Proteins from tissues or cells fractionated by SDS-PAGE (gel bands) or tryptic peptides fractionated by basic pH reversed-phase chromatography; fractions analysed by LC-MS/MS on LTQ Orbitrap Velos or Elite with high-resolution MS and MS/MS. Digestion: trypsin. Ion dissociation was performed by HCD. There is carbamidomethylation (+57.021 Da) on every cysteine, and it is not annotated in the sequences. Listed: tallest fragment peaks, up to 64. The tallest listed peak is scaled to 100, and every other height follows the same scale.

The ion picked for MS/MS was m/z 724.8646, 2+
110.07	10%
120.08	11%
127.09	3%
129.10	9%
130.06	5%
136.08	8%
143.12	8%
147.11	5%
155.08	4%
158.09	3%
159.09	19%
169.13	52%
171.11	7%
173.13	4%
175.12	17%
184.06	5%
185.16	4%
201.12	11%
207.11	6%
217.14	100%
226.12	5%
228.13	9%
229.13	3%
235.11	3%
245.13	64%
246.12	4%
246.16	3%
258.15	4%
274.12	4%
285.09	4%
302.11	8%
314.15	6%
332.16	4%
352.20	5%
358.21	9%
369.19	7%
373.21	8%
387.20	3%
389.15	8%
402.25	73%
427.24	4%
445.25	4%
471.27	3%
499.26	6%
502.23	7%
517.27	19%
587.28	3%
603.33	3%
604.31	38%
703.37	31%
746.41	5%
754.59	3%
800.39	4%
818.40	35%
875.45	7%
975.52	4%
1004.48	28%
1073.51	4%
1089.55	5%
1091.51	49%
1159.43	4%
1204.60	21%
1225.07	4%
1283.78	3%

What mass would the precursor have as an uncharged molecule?
Taking the proton mass 1.00728 off the m/z and then multiplying by 2 gives 1447.715 Da.

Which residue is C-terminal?
R, that is, arginine.

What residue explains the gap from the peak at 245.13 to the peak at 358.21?
The interval measures 113.08 and matches leucine or isoleucine (L/I), residue mass 113.08.

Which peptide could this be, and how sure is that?
#1 LMLSWDVSN(+0.98)GVAR: near certain

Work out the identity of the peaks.
217.14 [a2]; 402.25 [y4]; 245.13 [b2]; 1091.51 [y10]; 604.31 [y6]; 818.40 [y8]; 703.37 [y7]; 1004.48 [y9]; 1204.60 [y11]; 517.27 [y5]; 159.09 [immonium W]; 175.12 [y1]; 201.12 [internal LS]; 228.13 [internal GVA]; 358.21 [b3]; 302.11 [internal WD]; 389.15 [internal SWD]; 143.12 [internal VA-CO]; 502.23 [internal LSWD]; 369.19 [internal LSW-H2O]; 171.11 [internal VA]; 314.15 [internal MLS-H2O]; 274.12 [internal SW]; 246.12 [internal SW-CO]; 427.24 [b4-H2O]; 332.16 [internal MLS]; 1073.51 [y10-H2O]; 445.25 [b4]; 173.13 [internal LS-CO]; 800.39 [y8-H2O]; 387.20 [internal LSW]; 587.28 [y6-NH3]; 158.09 [y1-NH3]; 246.16 [y2]; 229.13 [y2-NH3]

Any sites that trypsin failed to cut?
No.

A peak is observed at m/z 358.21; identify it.
The ion at m/z 358.21 is b3, corresponding to the first 3 residues (LML), charge 1+.

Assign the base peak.
The peak at m/z 217.14 is assigned to a2, which represents the first 2 residues (LM), charge 1+, minus CO.